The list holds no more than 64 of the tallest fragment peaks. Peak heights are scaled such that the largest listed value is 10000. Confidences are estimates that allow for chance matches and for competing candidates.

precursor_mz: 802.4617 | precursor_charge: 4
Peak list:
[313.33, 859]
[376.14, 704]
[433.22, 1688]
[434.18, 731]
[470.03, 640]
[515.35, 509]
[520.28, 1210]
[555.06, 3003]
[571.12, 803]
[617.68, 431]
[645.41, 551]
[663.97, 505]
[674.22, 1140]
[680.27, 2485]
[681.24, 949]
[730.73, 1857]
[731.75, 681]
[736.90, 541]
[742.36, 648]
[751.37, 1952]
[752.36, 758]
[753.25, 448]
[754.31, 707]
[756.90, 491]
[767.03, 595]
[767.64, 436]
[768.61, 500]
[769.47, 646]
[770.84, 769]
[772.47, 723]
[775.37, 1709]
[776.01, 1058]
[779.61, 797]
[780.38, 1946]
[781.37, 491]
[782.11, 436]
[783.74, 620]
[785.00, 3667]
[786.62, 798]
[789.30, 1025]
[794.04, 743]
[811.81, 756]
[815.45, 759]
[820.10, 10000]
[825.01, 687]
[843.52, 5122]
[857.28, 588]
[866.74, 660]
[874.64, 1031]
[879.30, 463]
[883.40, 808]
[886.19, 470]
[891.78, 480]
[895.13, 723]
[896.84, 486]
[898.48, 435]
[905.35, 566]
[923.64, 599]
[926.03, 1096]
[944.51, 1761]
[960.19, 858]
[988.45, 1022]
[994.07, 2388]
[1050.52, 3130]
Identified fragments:
m/z 433.22: y2
m/z 515.35: b3
m/z 520.28: y3
m/z 555.06: y6(2+)
m/z 674.22: b12(2+)
m/z 680.27: y4
m/z 681.24: y4 13C
m/z 730.73: b13(2+)
m/z 751.37: y5
m/z 752.36: y5 13C
m/z 815.45: b15(2+)
m/z 874.64: y12(2+)
m/z 944.51: b17(2+)
m/z 988.45: y15(2+)
m/z 1050.52: b19(2+)
Peptide: (tmt)-GDIPGVVAFFGGLVAQEVLK(tmt)AC(cam)SGK(tmt)
How sure: almost certain, 99%
Molecular formula: C138[13C]12H243N32[15N]3O39S
Monoisotopic mass: 3205.8142 Da
Mass error: +1.1 ppm
Intensity explained: 31%
Bond coverage: 11 of 24
From protein: Ubiquitin-activating enzyme E1 1 (UBA1, P22515)
Protein positions: 357-381
Protein's organism: Saccharomyces cerevisiae
Precursor neutral mass: 3205.818 Da

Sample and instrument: The origin of the sample is Saccharomyces cerevisiae. Sample details: run type: fraction series; method: TMT 2-plex, multinotch SPS-MS3, Orbitrap Fusion; fraction: super-fraction 11. The fragment scans are low resolution (about ±0.5 m/z).